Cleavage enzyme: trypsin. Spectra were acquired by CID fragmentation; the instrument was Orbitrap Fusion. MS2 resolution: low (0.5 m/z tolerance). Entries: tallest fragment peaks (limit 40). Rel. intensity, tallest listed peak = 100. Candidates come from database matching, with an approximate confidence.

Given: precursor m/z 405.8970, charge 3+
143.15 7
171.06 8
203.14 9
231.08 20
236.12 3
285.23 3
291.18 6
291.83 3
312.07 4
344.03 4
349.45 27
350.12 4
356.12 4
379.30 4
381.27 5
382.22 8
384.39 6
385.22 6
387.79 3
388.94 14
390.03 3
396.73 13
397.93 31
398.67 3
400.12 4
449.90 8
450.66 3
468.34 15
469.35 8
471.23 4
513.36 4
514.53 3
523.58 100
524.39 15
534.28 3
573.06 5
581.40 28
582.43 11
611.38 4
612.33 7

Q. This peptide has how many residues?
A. Residue count: 11.

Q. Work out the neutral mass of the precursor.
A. 1214.669 Da, obtained as 3 × (m/z − 1.00728).

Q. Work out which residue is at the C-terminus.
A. Arginine, R.

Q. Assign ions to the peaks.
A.
* 534.28 = y5
* 381.27 = y7^2 +VQ
* 449.90 = y8^2 +H
* 523.58 = y9^2 +F
* 349.45 = y9^3
* 573.06 = y10^2 +V
* 171.06 = b2 +AV
* 385.22 = b7^2
* 143.15 = a2

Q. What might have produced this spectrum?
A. AVFHVQSSGKR [99%]

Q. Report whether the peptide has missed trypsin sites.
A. 1, C-terminal to K10.